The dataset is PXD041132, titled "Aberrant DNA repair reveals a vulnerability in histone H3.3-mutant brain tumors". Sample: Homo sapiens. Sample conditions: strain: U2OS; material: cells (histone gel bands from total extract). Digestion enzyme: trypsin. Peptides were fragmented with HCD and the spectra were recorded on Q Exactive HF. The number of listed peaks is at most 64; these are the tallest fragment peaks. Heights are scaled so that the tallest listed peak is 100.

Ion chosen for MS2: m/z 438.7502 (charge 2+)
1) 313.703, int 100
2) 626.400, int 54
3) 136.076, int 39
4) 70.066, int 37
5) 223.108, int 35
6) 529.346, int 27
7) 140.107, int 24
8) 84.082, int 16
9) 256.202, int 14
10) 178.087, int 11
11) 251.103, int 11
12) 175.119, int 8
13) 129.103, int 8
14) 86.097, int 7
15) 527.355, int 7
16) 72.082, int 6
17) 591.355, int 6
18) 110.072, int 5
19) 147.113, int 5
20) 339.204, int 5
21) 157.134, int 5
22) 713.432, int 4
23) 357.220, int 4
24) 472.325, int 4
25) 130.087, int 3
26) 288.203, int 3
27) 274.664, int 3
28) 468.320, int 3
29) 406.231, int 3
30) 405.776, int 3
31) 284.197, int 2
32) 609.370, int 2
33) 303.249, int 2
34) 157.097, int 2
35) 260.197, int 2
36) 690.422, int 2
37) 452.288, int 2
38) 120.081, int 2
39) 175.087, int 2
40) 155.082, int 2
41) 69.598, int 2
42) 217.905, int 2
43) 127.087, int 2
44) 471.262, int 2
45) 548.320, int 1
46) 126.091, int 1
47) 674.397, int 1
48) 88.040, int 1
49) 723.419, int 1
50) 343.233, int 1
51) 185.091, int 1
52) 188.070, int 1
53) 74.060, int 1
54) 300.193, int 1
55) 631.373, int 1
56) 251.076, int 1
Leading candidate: YSPGK[+56.0262]LR
Confidence in the match: 90%
Lower-ranked matches: none
Mods: propionylation on K5; Elemental formula: C40H65N11O11; Matched intensity: 70%; Protein's organism: Homo sapiens; Measured neutral mass: 875.486 Da; Order taken from the database: none
Fragment annotation:
1) 313.703, int 100 [y(5)++]
2) 626.400, int 54 [y(5)]
3) 136.076, int 39 [immonium Y]
4) 70.066, int 37 [immonium P]
5) 223.108, int 35 [a(2)]
6) 529.346, int 27 [y(4)]
7) 140.107, int 24 [?]
8) 84.082, int 16 [?]
9) 256.202, int 14 [?]
10) 178.087, int 11 [?]
11) 251.103, int 11 [b(2)]
12) 175.119, int 8 [y(1)]
13) 129.103, int 8 [?]
14) 86.097, int 7 [immonium L/I]
15) 527.355, int 7 [?]
16) 72.082, int 6 [?]
17) 591.355, int 6 [?]
18) 110.072, int 5 [?]
19) 147.113, int 5 [?]
20) 339.204, int 5 [int PGK[+56.0262]]
21) 157.134, int 5 [?]
22) 713.432, int 4 [y(6)]
23) 357.220, int 4 [y(6)++]
24) 472.325, int 4 [y(3)]
25) 130.087, int 3 [?]
26) 288.203, int 3 [y(2)]
27) 274.664, int 3 [?]
28) 468.320, int 3 [?]
29) 406.231, int 3 [?]
30) 405.776, int 3 [?]
31) 284.197, int 2 [?]
32) 609.370, int 2 [y(5)-NH3]
33) 303.249, int 2 [?]
34) 157.097, int 2 [int SP-CO]
35) 260.197, int 2 [?]
36) 690.422, int 2 [?]
37) 452.288, int 2 [int PGK[+56.0262]L]
38) 120.081, int 2 [?]
39) 175.087, int 2 [?]
40) 155.082, int 2 [int PG]
41) 69.598, int 2 [?]
42) 217.905, int 2 [?]
43) 127.087, int 2 [int PG-CO]
44) 471.262, int 2 [?]
45) 548.320, int 1 [?]
46) 126.091, int 1 [?]
47) 674.397, int 1 [?]
48) 88.040, int 1 [?]
49) 723.419, int 1 [?]
50) 343.233, int 1 [?]
51) 185.091, int 1 [int SP]
52) 188.070, int 1 [?]
53) 74.060, int 1 [?]
54) 300.193, int 1 [?]
55) 631.373, int 1 [?]
56) 251.076, int 1 [?]